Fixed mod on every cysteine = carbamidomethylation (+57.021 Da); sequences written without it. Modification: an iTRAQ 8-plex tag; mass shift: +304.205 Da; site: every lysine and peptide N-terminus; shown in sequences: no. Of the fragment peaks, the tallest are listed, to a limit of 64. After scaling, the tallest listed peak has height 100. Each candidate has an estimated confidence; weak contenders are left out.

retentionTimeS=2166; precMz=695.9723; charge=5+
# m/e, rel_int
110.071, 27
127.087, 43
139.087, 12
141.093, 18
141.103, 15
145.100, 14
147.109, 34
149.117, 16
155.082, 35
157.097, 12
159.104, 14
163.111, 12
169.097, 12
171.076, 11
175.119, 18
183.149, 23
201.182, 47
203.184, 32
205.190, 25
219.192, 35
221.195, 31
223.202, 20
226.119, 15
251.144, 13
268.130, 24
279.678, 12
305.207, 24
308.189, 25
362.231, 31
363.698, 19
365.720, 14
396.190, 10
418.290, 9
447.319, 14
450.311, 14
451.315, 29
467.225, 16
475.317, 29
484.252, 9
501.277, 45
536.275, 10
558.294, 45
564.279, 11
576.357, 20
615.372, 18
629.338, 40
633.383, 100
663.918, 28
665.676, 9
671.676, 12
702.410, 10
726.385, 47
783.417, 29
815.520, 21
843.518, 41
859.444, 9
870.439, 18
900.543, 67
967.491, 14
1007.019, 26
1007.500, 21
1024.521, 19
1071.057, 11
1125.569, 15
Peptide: GLTGPIGPP[Oxidation]GPAGAPGDKGETGPSGPAGPTGAR
Assignment confidence: 60%
Lower-ranked matches: anything else (40%)
Precursor neutral mass: 3474.825 Da
Labelled peaks:
| m/z | ion |
|---|---|
| 127.087 | int(GP-CO) |
| 141.103 | int(PA-CO) |
| 155.082 | int(GP) |
| 169.097 | int(PA) |
| 171.076 | int(P[Oxidation]G) |
| 175.119 | y1 |
| 226.119 | int(GPA) |
| 251.144 | y5(2+) |
| 268.130 | int(GPP[Oxidation]) |
| 362.231 | b1 |
| 363.698 | y8(2+) |
| 396.190 | int(P[Oxidation]GPAG) |
| 447.319 | a2 |
| 467.225 | int(P[Oxidation]GPAGA) |
| 475.317 | b2 |
| 484.252 | y11(2+) |
| 501.277 | y5 |
| 558.294 | y6 |
| 576.357 | b3 |
| 615.372 | b4-H2O |
| 629.338 | y7 |
| 633.383 | b4 |
| 671.676 | y19(3+) |
| 702.410 | int(PGDK) |
| 726.385 | y8 |
| 783.417 | y9 |
| 843.518 | b6 |
| 859.444 | y26(3+) |
| 870.439 | y10 |
| 900.543 | b7 |
| 967.491 | y11 |
| 1007.019 | y19(2+) |
| 1007.500 | y12-NH3 |
| 1024.521 | y12 |
| 1071.057 | y21(2+) |
| 1125.569 | y13 |

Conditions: Taxon: Capra hircus. Recorded for this sample: strain: Anhui white goat; material: ovary; itraq mix: prepubertal and pubertal ovaries. Enzyme used for proteolysis: trypsin. Spectra from Q Exactive HF.